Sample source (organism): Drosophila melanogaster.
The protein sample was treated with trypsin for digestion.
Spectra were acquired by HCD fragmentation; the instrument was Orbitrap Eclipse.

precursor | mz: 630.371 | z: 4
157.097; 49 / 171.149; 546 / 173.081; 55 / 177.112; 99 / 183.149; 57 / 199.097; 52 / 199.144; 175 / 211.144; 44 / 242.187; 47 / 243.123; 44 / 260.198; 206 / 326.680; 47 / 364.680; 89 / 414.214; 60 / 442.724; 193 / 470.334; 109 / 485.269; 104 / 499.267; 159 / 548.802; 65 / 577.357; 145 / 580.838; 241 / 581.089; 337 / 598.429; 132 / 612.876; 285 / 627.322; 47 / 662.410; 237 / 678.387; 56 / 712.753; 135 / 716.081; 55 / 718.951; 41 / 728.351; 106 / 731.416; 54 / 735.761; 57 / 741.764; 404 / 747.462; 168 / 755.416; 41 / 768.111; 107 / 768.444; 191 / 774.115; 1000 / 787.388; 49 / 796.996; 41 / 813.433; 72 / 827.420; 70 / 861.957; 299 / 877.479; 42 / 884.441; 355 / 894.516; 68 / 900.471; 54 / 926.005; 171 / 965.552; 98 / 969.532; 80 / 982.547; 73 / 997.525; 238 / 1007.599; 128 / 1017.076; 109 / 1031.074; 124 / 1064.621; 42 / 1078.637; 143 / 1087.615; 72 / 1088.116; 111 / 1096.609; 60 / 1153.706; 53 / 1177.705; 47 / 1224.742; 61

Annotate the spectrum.
157.097 [int. VG], 171.149 [a2], 183.149 [int. PI-CO], 199.144 [b2], 211.144 [int. PI], 242.187 [y2-H2O], 260.198 [y2], 470.334 [y4], 577.357 [y11²⁺], 580.838 [y23⁴⁺], 581.089 [y23⁴⁺+i], 598.429 [y5], 612.876 [y12²⁺], 662.410 [y13²⁺], 712.753 [y21³⁺], 718.951 [y14²⁺], 741.764 [y22³⁺], 747.462 [y15²⁺], 774.115 [y23³⁺], 796.996 [y16²⁺], 894.516 [b19-H2O²⁺], 1153.706 [y11], 1224.742 [y12]

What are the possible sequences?
VVPSANRAMVGIVAGGGRIDKPILK, probability 0.99